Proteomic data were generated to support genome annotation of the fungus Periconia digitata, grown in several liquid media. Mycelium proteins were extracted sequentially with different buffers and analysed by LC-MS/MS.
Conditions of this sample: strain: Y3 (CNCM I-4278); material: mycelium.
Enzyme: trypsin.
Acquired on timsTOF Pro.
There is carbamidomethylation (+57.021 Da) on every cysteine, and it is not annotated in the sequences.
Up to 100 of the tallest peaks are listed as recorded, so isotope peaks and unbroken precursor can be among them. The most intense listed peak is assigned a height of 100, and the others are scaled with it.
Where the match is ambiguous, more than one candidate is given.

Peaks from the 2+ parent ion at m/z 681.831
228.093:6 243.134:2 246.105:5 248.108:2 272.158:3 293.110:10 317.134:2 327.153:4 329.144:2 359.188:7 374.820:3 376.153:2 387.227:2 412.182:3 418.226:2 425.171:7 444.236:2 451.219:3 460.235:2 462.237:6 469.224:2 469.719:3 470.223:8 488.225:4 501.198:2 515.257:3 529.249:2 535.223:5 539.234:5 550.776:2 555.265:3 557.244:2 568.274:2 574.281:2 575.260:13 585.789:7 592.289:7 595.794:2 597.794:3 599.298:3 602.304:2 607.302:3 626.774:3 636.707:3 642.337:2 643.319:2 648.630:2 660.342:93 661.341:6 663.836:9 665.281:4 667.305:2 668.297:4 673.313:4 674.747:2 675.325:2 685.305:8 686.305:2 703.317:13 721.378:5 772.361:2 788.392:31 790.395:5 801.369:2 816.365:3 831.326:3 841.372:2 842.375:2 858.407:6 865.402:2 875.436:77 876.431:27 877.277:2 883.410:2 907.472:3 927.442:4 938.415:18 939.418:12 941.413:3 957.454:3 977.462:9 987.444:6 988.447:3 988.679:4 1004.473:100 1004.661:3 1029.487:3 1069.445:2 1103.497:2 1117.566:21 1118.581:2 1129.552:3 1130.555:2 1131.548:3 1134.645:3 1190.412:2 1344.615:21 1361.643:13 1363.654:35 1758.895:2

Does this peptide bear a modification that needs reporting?
The answer is no.

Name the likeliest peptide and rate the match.
1) SSALESQPTTWR (confident)

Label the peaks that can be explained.
- 228.093: b(3)-H2O
- 246.105: b(3)
- 272.158: SAL internal
- 359.188: b(4)
- 444.236: y(3)-H2O
- 460.235: a(5)
- 462.237: y(3)
- 470.223: b(5)-H2O
- 488.225: b(5)
- 550.776: y(9)-NH3^2
- 557.244: b(6)-H2O
- 575.260: b(6)
- 585.789: y(10)-H2O^2
- 642.337: y(5)-H2O
- 643.319: y(5)-NH3
- 660.342: y(5)
- 661.341: y(5) iso1
- 673.313: prec-NH3^2
- 675.325: a(7)
- 685.305: b(7)-H2O
- 686.305: b(7)-H2O iso1
- 703.317: b(7)
- 788.392: y(6)
- 858.407: y(7)-NH3
- 875.436: y(7)
- 883.410: b(9)-H2O
- 987.444: y(8)-NH3
- 988.447: y(8)-NH3 iso1
- 1004.473: y(8)
- 1117.566: y(9)

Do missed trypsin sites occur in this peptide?
Zero.

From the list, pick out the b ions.
b3, b4, b5, b6 and b7.

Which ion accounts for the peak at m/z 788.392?
At m/z 788.392 the ion is y(6), which denotes the last 6 residues (QPTTWR), charge 1+.

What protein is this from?
t-SNARE coiled-coil homology domain-containing protein (PDIGIT_LOCUS11336, A0A9W4XNA1), residues 6 to 17.